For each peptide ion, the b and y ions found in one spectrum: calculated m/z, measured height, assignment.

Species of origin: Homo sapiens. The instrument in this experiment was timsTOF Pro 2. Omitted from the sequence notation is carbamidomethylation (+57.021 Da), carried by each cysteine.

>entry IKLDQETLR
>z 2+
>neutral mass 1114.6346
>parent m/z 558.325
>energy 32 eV
m/z (Th),abundance %,Ion
242.186,10,b2
355.270,19,b3
389.251,9,y3
518.293,11,y4
646.352,75,y5
727.398,46,b6
761.379,77,y6
828.446,11,b7
874.463,100,y7
1002.558,10,y8

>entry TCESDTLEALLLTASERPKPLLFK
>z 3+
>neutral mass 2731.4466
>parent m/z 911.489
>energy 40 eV
m/z (Th),abundance %,Ion
262.086,38,b2
294.181,16,y2
391.128,86,b3
407.265,42,y3
478.160,45,b4
564.350,46,y9^2
593.187,54,b5
607.866,21,y10^2
617.402,63,y5
643.385,59,y11^2
693.909,44,y12^2
694.235,67,b6
750.451,22,y13^2
806.993,28,y14^2
807.319,9,b7
863.535,32,y15^2
899.053,20,y16^2
936.362,28,b8
963.575,67,y17^2
998.651,47,y8
1020.117,53,y18^2
1070.641,64,y19^2
1120.483,8,b10
1127.693,43,y9
1128.154,49,y20^2
1171.670,83,y21^2
1233.567,23,b11
1236.191,100,y22^2
1386.810,35,y12
1499.894,8,y13

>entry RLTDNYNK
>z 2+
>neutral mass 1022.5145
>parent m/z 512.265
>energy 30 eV
m/z (Th),abundance %,Ion
371.240,51,b3
486.267,100,b4
600.310,40,b5
754.337,76,y6
763.373,10,b6
877.416,52,b7

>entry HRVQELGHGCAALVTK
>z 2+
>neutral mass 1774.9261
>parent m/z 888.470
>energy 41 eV
m/z (Th),abundance %,Ion
347.229,49,y3
650.337,31,b5
762.418,55,y7
763.421,47,b6
820.442,53,b7
956.498,82,y9
957.501,100,b8
1013.520,25,y10
1014.523,94,b9
1126.604,47,y11
1245.591,24,b11
1316.628,24,b12

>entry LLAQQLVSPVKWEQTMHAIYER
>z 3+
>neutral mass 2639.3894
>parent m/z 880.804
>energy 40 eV
m/z (Th),abundance %,Ion
667.414,70,b6
987.499,67,y16^2
1020.493,88,y8
1148.552,100,y9
1177.730,76,b11
1207.618,82,y20^2

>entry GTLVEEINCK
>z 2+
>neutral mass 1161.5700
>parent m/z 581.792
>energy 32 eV
m/z (Th),abundance %,Ion
307.143,100,y2
421.186,84,y3
534.270,16,y4
663.313,13,y5
792.356,45,y6
891.424,57,y7
1004.508,38,y8

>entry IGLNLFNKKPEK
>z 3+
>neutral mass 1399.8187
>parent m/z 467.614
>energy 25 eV
m/z (Th),abundance %,Ion
372.224,17,y6^2
373.208,13,y3
398.240,54,b4
445.758,60,y7^2
501.303,64,y4
511.324,95,b5
559.322,100,y9^2
644.375,89,y11^2
743.441,51,y6
890.509,13,y7